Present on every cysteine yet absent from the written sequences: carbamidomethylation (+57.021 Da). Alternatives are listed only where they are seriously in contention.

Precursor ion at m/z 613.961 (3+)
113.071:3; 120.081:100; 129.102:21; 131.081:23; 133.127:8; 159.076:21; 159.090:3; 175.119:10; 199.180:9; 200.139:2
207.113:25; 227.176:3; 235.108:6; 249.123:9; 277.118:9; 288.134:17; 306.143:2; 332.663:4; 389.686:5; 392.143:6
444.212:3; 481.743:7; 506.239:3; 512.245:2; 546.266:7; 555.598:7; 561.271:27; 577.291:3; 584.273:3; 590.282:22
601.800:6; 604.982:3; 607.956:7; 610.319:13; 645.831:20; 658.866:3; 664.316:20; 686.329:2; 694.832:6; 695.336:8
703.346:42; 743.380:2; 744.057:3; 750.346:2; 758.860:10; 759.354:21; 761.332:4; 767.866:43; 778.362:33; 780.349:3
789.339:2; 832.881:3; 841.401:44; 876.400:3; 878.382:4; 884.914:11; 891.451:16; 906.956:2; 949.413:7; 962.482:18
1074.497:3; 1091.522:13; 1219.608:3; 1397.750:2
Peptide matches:
* ASFEDAKEALNSCNKR, confident, 99%
Monoisotopic mass: 1838.8581 Da | Bonds covered: 13 of 15 | Organism: Homo sapiens | Precursor neutral mass: 1838.861 Da | Order not shown by the fragments: C13-K15
Peak labels: [(120.08, "Imm-F"), (131.08, "a2"), (159.08, "b2"), (175.12, "y1"), (200.14, "internal AK"), (207.11, "internal SF-CO"), (235.11, "internal SF"), (249.12, "internal FE-CO"), (277.12, "internal FE"), (288.13, "b3-H2O"), (306.14, "b3"), (332.66, "y5 2+"), (389.69, "y6 2+"), (392.14, "internal FED"), (481.74, "y8 2+"), (512.25, "y13 3+"), (546.27, "y9 2+"), (561.27, "y14 3+"), (577.29, "y4"), (590.28, "y15 3+"), (601.80, "y10-NH3 2+"), (607.96, "prec-H2O 3+"), (610.32, "y10 2+"), (645.83, "y11 2+"), (664.32, "y5"), (694.83, "y12-NH3 2+"), (695.34, "y12-NH3 2+ isotope"), (703.35, "y12 2+"), (758.86, "y13-H2O 2+"), (759.35, "y13-NH3 2+"), (761.33, "y6-NH3"), (767.87, "y13 2+"), (778.36, "y6"), (832.88, "y14-NH3 2+"), (841.40, "y14 2+"), (876.40, "y15-NH3 2+"), (878.38, "b8"), (884.91, "y15 2+"), (891.45, "y7"), (949.41, "b9"), (962.48, "y8"), (1074.50, "y9-NH3"), (1091.52, "y9"), (1219.61, "y10")]

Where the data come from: The sample material stems from Homo sapiens. Recorded for this sample: extract: whole proteome; method: triplex SILAC (light/medium/heavy), basic reversed-phase fractionation, Q Exactive; silac mix: light DMSO, medium lenalidomide 1 uM, heavy lenalidomide 10 uM; fraction: 02. Frag. method: HCD.